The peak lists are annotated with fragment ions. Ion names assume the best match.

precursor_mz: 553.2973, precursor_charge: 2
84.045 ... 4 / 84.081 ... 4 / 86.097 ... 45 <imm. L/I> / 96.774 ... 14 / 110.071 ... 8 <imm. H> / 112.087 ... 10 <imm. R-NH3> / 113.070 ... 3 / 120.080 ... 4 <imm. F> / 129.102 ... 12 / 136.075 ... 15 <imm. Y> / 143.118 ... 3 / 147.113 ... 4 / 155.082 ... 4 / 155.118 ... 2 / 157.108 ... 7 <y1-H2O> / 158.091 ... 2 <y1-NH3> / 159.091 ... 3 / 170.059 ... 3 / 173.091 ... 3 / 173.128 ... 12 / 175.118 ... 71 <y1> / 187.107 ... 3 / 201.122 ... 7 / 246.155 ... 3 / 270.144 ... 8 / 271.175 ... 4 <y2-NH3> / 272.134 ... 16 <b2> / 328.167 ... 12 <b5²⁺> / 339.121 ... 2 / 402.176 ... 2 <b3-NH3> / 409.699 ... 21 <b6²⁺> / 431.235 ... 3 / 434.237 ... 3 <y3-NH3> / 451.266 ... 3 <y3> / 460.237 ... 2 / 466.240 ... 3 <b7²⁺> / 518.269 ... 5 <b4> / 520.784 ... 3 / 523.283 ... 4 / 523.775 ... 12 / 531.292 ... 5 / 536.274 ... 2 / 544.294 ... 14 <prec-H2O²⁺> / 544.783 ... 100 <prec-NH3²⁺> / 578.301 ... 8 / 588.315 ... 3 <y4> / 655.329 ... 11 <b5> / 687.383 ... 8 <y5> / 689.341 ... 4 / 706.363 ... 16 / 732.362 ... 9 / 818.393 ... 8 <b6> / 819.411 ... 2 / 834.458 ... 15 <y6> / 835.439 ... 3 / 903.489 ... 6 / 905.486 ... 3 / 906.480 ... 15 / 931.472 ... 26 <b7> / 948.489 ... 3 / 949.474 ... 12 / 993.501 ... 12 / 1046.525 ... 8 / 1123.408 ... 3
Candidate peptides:
  RDFVHYLR [confident, 99%]
Modifications: none
Explained intensity: 64%
Bonds covered: 6 of 7
Neutral mass: 1104.580 Da

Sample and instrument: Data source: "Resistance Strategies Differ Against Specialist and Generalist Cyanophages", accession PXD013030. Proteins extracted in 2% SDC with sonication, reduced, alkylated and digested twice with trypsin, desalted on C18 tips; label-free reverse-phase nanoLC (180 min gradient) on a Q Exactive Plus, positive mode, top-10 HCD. Experimental condition: organism: Synechococcus; treatment: cyanophage infection. The sample was digested using trypsin. The spectra were recorded with HCD fragmentation.